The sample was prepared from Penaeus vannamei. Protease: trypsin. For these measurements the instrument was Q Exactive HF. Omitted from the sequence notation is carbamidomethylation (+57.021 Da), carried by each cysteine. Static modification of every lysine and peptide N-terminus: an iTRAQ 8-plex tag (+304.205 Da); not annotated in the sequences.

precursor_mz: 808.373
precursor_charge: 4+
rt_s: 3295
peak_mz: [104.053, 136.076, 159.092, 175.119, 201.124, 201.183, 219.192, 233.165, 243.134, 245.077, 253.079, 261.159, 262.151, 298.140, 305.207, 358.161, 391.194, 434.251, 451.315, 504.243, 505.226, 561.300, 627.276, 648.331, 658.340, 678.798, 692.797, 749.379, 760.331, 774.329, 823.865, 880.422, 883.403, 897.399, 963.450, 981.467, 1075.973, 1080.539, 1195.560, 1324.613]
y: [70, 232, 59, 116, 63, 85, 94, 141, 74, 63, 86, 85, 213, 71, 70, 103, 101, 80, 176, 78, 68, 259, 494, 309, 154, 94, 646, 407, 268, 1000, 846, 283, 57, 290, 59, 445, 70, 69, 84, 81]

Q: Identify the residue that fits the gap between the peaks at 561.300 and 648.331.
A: Taking the difference yields 87.031, in agreement with serine (S), residue mass 87.032.

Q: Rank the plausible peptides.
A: ESHPHDMN[Deamidated]MYVFIEDVTMTSGIESR, fairly confident, 95%

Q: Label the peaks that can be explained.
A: 104.05 M immonium; 136.08 Y immonium; 175.12 y1; 201.12 internal VT; 233.17 internal FI-CO; 243.13 internal IE; 245.08 internal ED; 261.16 internal FI; 262.15 y2; 358.16 internal IED; 391.19 y3; 434.25 b1; 504.24 b6 2+; 505.23 internal FIED; 561.30 y5; 627.28 b8 2+; 648.33 y6; 658.34 b3; 692.80 b9 2+; 749.38 y7; 774.33 b10 2+; 823.87 b11 2+; 880.42 y8; 897.40 b12 2+; 963.45 y9-H2O; 981.47 y9; 1075.97 b15 2+; 1080.54 y10; 1195.56 y11; 1324.61 y12

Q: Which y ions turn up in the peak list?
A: y1, y2, y3, y5, y6, y7, y8, y9, y10, y11 and y12.

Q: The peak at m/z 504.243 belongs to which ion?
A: Peak at m/z 504.243, assigned b6 2+: the first 6 residues (ESHPHD), charge 2+.

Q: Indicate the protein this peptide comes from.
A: C-type lectin (C7M84_000901, A0A3R7QW14), residues 121 to 145.

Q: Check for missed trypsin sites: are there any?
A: No missed cleavages.